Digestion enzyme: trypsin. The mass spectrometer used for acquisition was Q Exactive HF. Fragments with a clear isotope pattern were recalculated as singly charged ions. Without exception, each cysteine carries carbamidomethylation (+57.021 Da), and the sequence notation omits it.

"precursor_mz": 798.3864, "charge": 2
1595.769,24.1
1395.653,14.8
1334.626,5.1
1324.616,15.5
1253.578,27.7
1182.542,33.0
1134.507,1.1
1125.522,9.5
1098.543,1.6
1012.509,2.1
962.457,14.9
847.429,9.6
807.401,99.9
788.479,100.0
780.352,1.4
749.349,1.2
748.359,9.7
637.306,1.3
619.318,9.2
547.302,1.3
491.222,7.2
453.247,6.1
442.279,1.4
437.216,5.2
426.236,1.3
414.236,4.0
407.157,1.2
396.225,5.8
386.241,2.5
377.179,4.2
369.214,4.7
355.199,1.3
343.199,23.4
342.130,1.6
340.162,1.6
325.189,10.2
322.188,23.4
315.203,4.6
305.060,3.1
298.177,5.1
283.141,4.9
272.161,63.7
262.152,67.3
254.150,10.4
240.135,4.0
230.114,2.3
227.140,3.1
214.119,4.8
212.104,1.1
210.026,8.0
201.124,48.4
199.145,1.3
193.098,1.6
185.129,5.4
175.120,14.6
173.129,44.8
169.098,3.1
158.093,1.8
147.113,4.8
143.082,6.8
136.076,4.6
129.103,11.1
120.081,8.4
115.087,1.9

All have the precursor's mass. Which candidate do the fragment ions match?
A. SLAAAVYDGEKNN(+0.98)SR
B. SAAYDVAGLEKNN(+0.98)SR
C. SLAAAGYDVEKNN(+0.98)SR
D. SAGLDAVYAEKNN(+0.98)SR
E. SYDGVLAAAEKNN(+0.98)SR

The answer is SLAAAGYDVEKNN(+0.98)SR, option C. For the b and y ions, the match counts are 15 for A, 8 for B, 19 for C, 7 for D and 7 for E.

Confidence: high, 99%
Annotated peaks: {"175.120": "y1", "262.152": "y2", "377.179": "y3", "491.222": "y4", "619.318": "y5", "748.359": "y6", "847.429": "y7", "962.457": "y8", "1125.522": "y9", "1182.542": "y10", "1253.578": "y11", "1324.616": "y12", "1395.653": "y13", "201.124": "b2", "272.161": "b3", "343.199": "b4", "414.236": "b5", "749.349": "b8", "1334.626": "b13", "158.093": "y1-NH3", "254.150": "b3-H2O", "325.189": "b4-H2O", "396.225": "b5-H2O", "453.247": "b6-H2O", "173.129": "a2", "315.203": "a4", "386.241": "a5", "1595.769": "precursor", "115.087": "int. AA-CO", "143.082": "int. AA", "185.129": "int. LA", "214.119": "int. AAA", "407.157": "int. AGYD", "136.076": "immonium Y"}